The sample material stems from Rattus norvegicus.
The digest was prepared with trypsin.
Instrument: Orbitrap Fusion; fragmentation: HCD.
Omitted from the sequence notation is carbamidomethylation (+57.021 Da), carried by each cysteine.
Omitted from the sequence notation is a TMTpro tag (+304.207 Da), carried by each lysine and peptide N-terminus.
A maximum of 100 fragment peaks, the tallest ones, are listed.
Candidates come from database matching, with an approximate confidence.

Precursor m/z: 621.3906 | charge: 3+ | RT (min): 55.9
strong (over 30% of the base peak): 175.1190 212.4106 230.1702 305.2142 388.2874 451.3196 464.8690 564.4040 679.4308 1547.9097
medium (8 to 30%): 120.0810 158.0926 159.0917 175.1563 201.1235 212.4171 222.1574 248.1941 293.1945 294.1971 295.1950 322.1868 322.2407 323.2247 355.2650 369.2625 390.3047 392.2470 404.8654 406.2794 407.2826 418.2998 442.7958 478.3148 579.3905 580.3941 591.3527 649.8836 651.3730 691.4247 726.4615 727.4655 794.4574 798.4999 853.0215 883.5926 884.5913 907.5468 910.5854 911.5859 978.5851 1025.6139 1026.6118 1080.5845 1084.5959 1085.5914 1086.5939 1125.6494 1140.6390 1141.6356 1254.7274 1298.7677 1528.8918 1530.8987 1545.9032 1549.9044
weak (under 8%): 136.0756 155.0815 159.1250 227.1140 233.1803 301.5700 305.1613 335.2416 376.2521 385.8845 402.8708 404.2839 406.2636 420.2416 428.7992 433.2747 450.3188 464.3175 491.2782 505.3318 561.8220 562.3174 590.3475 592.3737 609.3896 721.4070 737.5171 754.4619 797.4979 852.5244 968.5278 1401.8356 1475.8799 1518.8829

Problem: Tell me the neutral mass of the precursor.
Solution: Take the m/z, subtract 1.00728, multiply what remains by 3, and you get 1861.150 Da.

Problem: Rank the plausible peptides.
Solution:
- KFAIDDLK: 0.99

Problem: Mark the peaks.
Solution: 120.0810 (imm(F)) | 305.2142 (tag ion) | 369.2625 (b1^2) | 442.7958 (b2^2) | 451.3196 (y1) | 478.3148 (b3^2) | 564.4040 (y2) | 592.3737 (b5^2) | 649.8836 (b6^2) | 679.4308 (y3) | 737.5171 (b1) | 794.4574 (y4) | 884.5913 (b2) | 907.5468 (y5) | 978.5851 (y6) | 1125.6494 (y7) | 1298.7677 (b6)

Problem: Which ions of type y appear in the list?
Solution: y1, y2, y3, y4, y5, y6 and y7.

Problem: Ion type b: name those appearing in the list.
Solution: b1, b2, b3, b5 and b6.

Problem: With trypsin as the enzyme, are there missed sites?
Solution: 1 skipped, after K1.

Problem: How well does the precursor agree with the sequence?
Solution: The deviation from the calculated m/z of 621.3904 is +0.3 ppm.